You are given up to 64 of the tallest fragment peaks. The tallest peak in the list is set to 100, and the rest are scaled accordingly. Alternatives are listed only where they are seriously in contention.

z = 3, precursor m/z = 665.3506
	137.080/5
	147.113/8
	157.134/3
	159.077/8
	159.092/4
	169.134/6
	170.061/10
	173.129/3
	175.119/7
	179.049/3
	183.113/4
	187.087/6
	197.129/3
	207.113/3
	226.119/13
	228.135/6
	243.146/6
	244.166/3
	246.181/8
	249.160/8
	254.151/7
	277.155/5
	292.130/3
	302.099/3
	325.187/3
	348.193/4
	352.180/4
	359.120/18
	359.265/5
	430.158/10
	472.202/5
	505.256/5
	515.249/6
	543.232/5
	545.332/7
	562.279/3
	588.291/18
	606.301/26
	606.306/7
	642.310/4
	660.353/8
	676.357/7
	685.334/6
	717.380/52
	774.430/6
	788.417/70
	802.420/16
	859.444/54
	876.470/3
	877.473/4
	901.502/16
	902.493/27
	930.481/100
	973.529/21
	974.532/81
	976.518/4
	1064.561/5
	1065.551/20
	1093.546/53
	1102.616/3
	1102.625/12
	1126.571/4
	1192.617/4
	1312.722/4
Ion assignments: 147.113 is y1; 246.181 is y2; 359.265 is y3; 545.332 is y4; 660.353 is y5; 717.380 is y6; 788.417 is y7; 901.502 is y8; 1064.561 is y9; 1192.617 is y11; 505.256 is b4; 606.301 is b5; 352.180 is b6 2+; 802.420 is b7; 859.444 is b8; 930.481 is b9; 1093.546 is b10; 588.291 is b5-H2O; 774.430 is a7; 1065.551 is a10; 169.134 is int(PV-CO); 197.129 is int(PV); 228.135 is int(VGA); 249.160 is int(YL-CO); 254.151 is int(PVG); 277.155 is int(YL); 292.130 is int(QY); 302.099 is int(DE(cam)); 325.187 is int(PVGA); 348.193 is int(AYL); 359.120 is int(GDE(cam)); 430.158 is int(AGDE(cam)); 472.202 is int(GDE(cam)I)
Candidate sequences:
- RGQYTPVGAYLAGDE(cam)IVK	fairly confident, 85%
- RGQYTPVGAYLAGD(cam)EIVK	doubtful, 5%
These differ only in where the modification sits.
Modifications: carbamidomethylation on E15; Formula: C89H140N24O28; Theoretical neutral mass: 1993.0269 Da; Bond coverage: 14 of 17; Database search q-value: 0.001; Organism: Sordaria macrospora; Stretches of unproven order: R1-Y4

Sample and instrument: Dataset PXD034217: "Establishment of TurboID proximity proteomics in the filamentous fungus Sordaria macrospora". Species: Sordaria macrospora. The study establishes TurboID-based proximity labeling (BioID) in the filamentous fungus Sordaria macrospora, using the STRIPAK complex interactor SCI1 as bait. Four biological replicates of a deletion strain complemented with SCI1-TurboID and four of a control strain expressing free TurboID were biotin-boosted, and biotinylated proteins were affinity-enriched and quantified label-free. Experimental condition: material: mycelium; medium: Sordaria Westergaard's medium with 50 nM biotin and 40 mg/L arginine; time: 4 days growth; treatment: biotin boost 10 µM, 30 min; extract: biotin affinity purification (Strep-Tactin). The enzyme used for digestion was trypsin. The spectra were recorded on Q Exactive HF. The peak lists were processed by MaxQuant, which moves fragments of known charge to their 1+ m/z.